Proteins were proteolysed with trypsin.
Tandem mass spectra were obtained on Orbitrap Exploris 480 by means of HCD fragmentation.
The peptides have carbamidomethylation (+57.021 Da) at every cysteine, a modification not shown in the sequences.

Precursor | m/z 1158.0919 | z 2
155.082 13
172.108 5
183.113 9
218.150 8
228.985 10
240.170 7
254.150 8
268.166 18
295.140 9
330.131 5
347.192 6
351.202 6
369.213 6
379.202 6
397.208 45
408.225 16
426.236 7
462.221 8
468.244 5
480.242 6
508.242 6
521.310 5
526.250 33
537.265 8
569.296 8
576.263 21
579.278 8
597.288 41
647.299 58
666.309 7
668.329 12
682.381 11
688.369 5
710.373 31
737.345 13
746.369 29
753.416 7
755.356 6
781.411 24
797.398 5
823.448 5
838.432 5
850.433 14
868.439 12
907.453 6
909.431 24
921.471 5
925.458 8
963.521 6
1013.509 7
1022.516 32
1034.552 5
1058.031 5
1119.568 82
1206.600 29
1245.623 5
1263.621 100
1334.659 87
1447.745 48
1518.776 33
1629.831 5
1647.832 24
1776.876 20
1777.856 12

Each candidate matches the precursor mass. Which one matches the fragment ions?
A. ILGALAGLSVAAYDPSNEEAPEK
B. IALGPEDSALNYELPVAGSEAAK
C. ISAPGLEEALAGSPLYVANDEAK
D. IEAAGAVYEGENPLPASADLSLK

(C)
b and y ions matched to peaks: 0 for A, 1 for B, 21 for C and 0 for D.

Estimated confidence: 99%
Annotated peaks:
218.150	y2+
347.192	y3+
462.221	y4+
576.263	y5+
647.299	y6+
746.369	y7+
909.431	y8+
1022.516	y9+
1119.568	y10+
1206.600	y11+
1263.621	y12+
1334.659	y13+
1447.745	y14+
1518.776	y15+
1647.832	y16+
1776.876	y17+
1058.031	y21++
369.213	b4+
426.236	b5+
797.398	b8+
868.439	b9+
1013.509	y20-H2O++
183.113	b2-H2O+
254.150	b3-H2O+
351.202	b4-H2O+
408.225	b5-H2O+
521.310	b6-H2O+
850.433	b9-H2O+
963.521	b10-H2O+
1034.552	b11-H2O+
155.082	internal-PG
268.166	internal-PGL
330.131	internal-EEA
397.208	internal-PGLE
526.250	internal-PGLEE
597.288	internal-PGLEEA